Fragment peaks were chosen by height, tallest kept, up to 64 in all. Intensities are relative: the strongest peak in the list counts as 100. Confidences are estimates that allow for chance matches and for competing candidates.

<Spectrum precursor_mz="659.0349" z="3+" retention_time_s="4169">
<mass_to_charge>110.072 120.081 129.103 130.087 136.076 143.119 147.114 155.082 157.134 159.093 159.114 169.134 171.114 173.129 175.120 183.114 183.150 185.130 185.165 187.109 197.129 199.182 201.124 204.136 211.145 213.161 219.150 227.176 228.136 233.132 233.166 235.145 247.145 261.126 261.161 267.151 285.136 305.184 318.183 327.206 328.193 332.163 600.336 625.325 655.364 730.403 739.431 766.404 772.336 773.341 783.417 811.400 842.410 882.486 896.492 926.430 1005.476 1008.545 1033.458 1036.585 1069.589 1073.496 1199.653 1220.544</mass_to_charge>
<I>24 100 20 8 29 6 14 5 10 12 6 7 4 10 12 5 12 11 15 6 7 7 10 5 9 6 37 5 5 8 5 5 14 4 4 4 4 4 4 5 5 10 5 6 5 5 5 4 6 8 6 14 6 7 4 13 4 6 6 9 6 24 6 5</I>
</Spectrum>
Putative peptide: LAM(ox)LAFLGFIVQHNVTGK
Assignment confidence: 90%
Competing matches: LAM(ox)LAFLGFLVQHNVTGK, probability 10%
Leucine and isoleucine cannot be told apart here.
Chemical formula: C92H147N23O23S
Theoretical neutral mass: 1974.0761 Da
Bond coverage: 10 of 17
Stretches of unproven order: L1-A2, L4-A5, F6-L7, G8-I10, H13-V15
Annotation (first sequence): 147.114 -> y1 | 204.136 -> y2 | 305.184 -> y3 | 655.364 -> y6 | 783.417 -> y7 | 882.486 -> y8 | 1199.653 -> y11 | 600.336 -> y11^2 | 730.403 -> y13^2 | 185.130 -> b2 | 332.163 -> b3 | 129.103 -> y1-H2O | 130.087 -> y1-NH3 | 187.109 -> y2-NH3 | 157.134 -> a2 | 318.183 -> int(FLG) | 110.072 -> Imm-H | 120.081 -> Imm-F

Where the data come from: Peptides were generated by digestion with trypsin. Fragmentation method: HCD.